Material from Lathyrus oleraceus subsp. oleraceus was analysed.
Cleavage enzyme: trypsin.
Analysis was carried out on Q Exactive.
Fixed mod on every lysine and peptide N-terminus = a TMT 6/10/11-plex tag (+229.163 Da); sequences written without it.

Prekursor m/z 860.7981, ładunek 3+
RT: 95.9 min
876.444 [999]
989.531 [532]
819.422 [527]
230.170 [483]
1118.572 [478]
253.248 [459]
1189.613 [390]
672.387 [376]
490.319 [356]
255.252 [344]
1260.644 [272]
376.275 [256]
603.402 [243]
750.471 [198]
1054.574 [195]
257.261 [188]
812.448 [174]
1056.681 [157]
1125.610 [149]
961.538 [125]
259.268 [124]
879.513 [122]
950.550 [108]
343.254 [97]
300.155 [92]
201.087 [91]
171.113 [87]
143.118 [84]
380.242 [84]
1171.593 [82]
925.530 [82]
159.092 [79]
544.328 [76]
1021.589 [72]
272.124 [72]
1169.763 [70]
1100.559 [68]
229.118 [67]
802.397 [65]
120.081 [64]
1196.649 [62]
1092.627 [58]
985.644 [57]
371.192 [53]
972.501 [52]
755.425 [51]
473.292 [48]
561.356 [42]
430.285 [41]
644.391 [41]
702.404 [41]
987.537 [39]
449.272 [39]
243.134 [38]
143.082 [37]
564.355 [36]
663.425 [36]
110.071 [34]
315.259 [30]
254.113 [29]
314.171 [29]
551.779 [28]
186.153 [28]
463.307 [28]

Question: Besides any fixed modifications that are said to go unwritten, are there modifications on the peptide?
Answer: Yes, oxidation on M5.

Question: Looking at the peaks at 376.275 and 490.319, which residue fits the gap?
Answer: gap=114.044; residue=asparagine (N); residue mass=114.043

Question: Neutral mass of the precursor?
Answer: It is 2579.372 Da, since (m/z − 1.00728) × 3 gives that value.

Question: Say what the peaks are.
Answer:
- y1 +K, 376.275
- y2 +N, 490.319
- y3 +L, 603.402
- y4 +F, 750.471
- y5 +E, 879.513
- y6 +A, 950.550
- y7 +A, 1021.589
- y8 +A, 1092.627
- b1 +L, 343.254
- b2 +S, 430.285
- b3 +N, 544.328
- b4 +Q, 672.387
- b5 +M(ox), 819.422
- b6 +G, 876.444
- b7 +L, 989.531
- b8 +E, 1118.572
- b9 +A, 1189.613
- b10 +A, 1260.644
- y2-NH3, 473.292
- b5-CH4SO, 755.425
- b5-NH3, 802.397
- b6-CH4SO, 812.448
- b7-CH4SO, 925.530
- b7-NH3, 972.501
- b8-CH4SO, 1054.574
- b8-H2O, 1100.559
- b9-CH4SO, 1125.610
- b9-H2O, 1171.593
- b10-CH4SO, 1196.649
- a1, 315.259
- a4, 644.391
- a7, 961.538
- int. AA, 143.082
- int. GL-CO, 143.118
- int. GL, 171.113
- int. EA, 201.087
- int. VE, 229.118
- int. LE, 243.134
- int. EAA-H2O, 254.113
- int. EAA, 272.124
- int. GLE, 300.155
- int. LEA, 314.171
- int. GLEA, 371.192
- imm. F, 120.081
- cleaved tag, 230.170

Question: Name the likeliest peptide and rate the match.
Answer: LSNQM(ox)GLEAAVEAAAEFLNK, 99%

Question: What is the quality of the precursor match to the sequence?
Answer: The error is +2.1 ppm relative to the theoretical m/z of 860.7963.